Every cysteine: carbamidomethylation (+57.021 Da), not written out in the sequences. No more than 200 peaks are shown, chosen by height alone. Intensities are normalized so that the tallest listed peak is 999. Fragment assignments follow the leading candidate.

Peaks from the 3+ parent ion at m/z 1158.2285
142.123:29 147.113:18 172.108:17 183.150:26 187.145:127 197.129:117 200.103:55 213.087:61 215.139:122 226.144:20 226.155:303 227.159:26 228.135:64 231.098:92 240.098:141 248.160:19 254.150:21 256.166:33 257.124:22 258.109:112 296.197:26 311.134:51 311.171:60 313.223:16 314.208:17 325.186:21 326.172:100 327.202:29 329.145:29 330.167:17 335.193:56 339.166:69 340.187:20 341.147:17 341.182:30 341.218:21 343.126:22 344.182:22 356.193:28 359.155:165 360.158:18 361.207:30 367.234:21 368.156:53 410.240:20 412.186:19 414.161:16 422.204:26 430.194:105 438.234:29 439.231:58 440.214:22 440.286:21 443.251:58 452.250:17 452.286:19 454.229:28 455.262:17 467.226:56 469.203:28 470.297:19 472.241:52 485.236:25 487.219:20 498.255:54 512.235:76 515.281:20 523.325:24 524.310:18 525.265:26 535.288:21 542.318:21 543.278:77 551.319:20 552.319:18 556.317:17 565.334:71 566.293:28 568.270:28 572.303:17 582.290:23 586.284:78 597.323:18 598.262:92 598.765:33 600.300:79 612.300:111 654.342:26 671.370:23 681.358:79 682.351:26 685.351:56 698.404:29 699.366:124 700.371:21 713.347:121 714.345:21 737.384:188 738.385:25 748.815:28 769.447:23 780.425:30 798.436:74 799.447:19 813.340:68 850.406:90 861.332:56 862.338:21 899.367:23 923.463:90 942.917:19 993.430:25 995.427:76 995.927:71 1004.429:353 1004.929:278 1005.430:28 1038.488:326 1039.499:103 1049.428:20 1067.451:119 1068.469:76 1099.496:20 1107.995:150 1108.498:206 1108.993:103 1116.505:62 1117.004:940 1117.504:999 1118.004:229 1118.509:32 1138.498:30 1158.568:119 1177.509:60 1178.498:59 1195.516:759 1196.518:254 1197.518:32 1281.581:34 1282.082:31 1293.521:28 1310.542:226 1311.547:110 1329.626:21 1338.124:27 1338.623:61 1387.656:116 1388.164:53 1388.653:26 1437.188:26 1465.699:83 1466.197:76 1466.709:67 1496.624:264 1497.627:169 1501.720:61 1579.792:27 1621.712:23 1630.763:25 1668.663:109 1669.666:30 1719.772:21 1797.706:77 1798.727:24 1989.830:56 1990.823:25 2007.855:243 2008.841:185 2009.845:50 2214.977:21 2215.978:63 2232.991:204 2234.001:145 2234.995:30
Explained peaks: {"147.113": "y1 +K", "248.160": "y2 +T", "335.193": "y3 +S", "498.255": "y4 +Y", "612.300": "y5 +N", "713.347": "y6 +T", "850.406": "y7 +H", "1067.451": "y9 +GC", "1138.498": "y10 +A", "1195.516": "y11 +G", "598.262": "y11(2+)", "1310.542": "y12 +N[+0.9840]", "1496.624": "y13 +W", "748.815": "y13(2+)", "1668.663": "y15 +GD", "1797.706": "y16 +E", "899.367": "y16(2+)", "2007.855": "y18 +PI", "1004.429": "y18(2+)", "1068.469": "y19(2+) +K", "2232.991": "y20 +P", "1117.004": "y20(2+)", "1281.581": "y23(2+) +TLD", "1338.124": "y24(2+) +L", "1387.656": "y25(2+) +V", "1437.188": "y26(2+) +V", "1465.699": "y27(2+) +G", "215.139": "b2 +IT", "344.182": "b3 +E", "472.241": "b4 +Q", "543.278": "b5 +A", "600.300": "b6 +G", "699.366": "b7 +V", "798.436": "b8 +V", "1177.509": "y11-H2O", "1178.498": "y11-NH3", "1293.521": "y12-NH3", "1989.830": "y18-H2O", "995.427": "y18-H2O(2+)", "2214.977": "y20-H2O", "2215.978": "y20-NH3", "1107.995": "y20-H2O(2+)", "197.129": "b2-H2O", "326.172": "b3-H2O", "454.229": "b4-H2O", "525.265": "b5-H2O", "582.290": "b6-H2O", "681.358": "b7-H2O", "780.425": "b8-H2O", "187.145": "a2", "515.281": "a5", "572.303": "a6", "671.370": "a7", "172.108": "internal QA-CO", "200.103": "internal QA", "213.087": "internal DP", "226.155": "internal PK", "228.135": "internal AGV", "231.098": "internal TE", "240.098": "internal EQ-H2O", "256.166": "internal GVV", "257.124": "internal QAG", "258.109": "internal EQ", "296.197": "internal VLT-H2O", "311.134": "internal EQA-H2O", "314.208": "internal VLT", "327.202": "internal AGVV", "329.145": "internal EQA", "330.167": "internal TLD", "340.187": "internal PIE", "341.147": "internal TEQ-H2O", "341.182": "internal DPK", "356.193": "internal QAGV", "359.155": "internal TEQ", "430.194": "internal TEQA", "438.234": "internal DPKP", "443.251": "internal LTLD", "512.235": "internal PIEGD", "565.334": "internal PKPIE", "227.159": "internal PK+i", "360.158": "internal TEQ+i", "598.765": "y11(2+)+i", "700.371": "b7+i", "714.345": "y6+i", "995.927": "y18-H2O(2+)+i", "1004.929": "y18(2+)+i", "1005.430": "y18(2+)+2i", "1108.498": "y20-H2O(2+)+i", "1108.993": "y20-H2O(2+)+2i", "1117.504": "y20(2+)+i", "1118.004": "y20(2+)+2i", "1118.509": "y20(2+)+3i", "1196.518": "y11+i", "1197.518": "y11+2i", "1282.082": "y23(2+)+i", "1311.547": "y12+i", "1338.623": "y24(2+)+i", "1388.164": "y25(2+)+i", "1466.197": "y27(2+)+i", "1466.709": "y27(2+)+2i", "1497.627": "y13+i", "1669.666": "y15+i", "1990.823": "y18-H2O+i", "2234.001": "y20+i", "2234.995": "y20+2i"}
Best match: ITEQAGVVLTLDPKPIEGDWN[+0.9840]GAGCHTNYSTK (high, 99%)
PTMs: deamidation on N21 | Molecular formula: C151H234N40O52S | Theoretical neutral mass: 3471.6616 Da | Error: +0.6 ppm | Intensity explained: 79% | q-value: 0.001 | Neutral mass: 3471.664 Da

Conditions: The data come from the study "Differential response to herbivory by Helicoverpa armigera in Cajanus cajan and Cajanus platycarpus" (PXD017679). The biological source of the sample is Cajanus cajan. Sample conditions: material: leaf. Enzyme used for proteolysis: trypsin. For these measurements the instrument was Q Exactive HF.